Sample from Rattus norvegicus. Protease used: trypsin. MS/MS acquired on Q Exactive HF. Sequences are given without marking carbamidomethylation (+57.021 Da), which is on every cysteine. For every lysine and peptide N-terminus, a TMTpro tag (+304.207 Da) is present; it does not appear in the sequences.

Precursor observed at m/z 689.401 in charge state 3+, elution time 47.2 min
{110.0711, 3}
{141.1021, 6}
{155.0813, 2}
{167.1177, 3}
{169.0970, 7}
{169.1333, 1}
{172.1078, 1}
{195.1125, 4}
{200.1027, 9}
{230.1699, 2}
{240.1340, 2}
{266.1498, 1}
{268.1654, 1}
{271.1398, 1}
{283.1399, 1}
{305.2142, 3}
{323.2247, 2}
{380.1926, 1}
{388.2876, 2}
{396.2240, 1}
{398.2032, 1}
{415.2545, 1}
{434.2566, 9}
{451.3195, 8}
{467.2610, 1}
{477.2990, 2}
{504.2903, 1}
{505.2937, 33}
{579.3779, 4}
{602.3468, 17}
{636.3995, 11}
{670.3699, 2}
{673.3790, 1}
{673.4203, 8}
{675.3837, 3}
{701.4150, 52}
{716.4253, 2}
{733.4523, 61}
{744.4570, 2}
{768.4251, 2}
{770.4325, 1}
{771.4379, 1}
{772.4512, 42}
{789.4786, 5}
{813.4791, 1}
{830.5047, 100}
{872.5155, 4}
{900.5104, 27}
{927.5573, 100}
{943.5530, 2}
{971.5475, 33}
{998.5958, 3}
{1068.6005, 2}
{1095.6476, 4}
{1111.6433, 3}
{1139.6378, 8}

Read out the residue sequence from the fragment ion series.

With a charge of 3+, the precursor at m/z 689.401 amounts to 2065.181 Da as a neutral molecule.

y series from the C-terminal end, starting value H2O + H+ (19.018):
y1 451.3195: +432.3017 = K(+304.21)
y2 579.3779: +128.0584 = Q
y3 636.3995: +57.0216 = G
y4 733.4523: +97.0528 = P
y5 830.5047: +97.0524 = P
y6 927.5573: +97.0526 = P
y7 998.5958: +71.0385 = A
y8 1095.6476: +97.0518 = P
Step from the final y ion to the whole peptide (MH+): 970.54 = an unresolved gap

b-ion series, N-terminus onward, starting at 1.007 (a proton):
b1 434.2566: +433.2493 = E with the terminal +304.21
b2 505.2937: +71.0371 = A
b3 602.3468: +97.0531 = P
b4 701.4150: +99.0682 = V
b5 772.4512: +71.0362 = A
b6 900.5104: +128.0592 = Q
b7 971.5475: +71.0371 = A
b8 1068.6005: +97.0530 = P
b9 1139.6378: +71.0373 = A

The peptide EAPVAQAPAPPPGQK is the match, with a theoretical mass of 2065.182 Da.

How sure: 0.99
Explained peaks:
int AP-CO: 141.1021
int PG: 155.0813
int PP-CO: 167.1177
int AP: 169.0970
int AQ-CO: 172.1078
int PP: 195.1125
int AQ: 200.1027
int APA: 240.1340
int PAP: 266.1498
int APV: 268.1654
int AQA: 271.1398
int PGQ: 283.1399
whole tag: 305.2142
int PPGQ: 380.1926
int PVAQ: 396.2240
b1: 434.2566
y1: 451.3195
int PVAQA: 467.2610
a2: 477.2990
b2: 505.2937
y2: 579.3779
b3: 602.3468
y3: 636.3995
a4: 673.4203
b4: 701.4150
y4-NH3: 716.4253
y4: 733.4523
a5: 744.4570
b5: 772.4512
y5-NH3: 813.4791
y5: 830.5047
a6: 872.5155
b6: 900.5104
y6: 927.5573
a7: 943.5530
b7: 971.5475
y7: 998.5958
b8: 1068.6005
y8: 1095.6476
a9: 1111.6433
b9: 1139.6378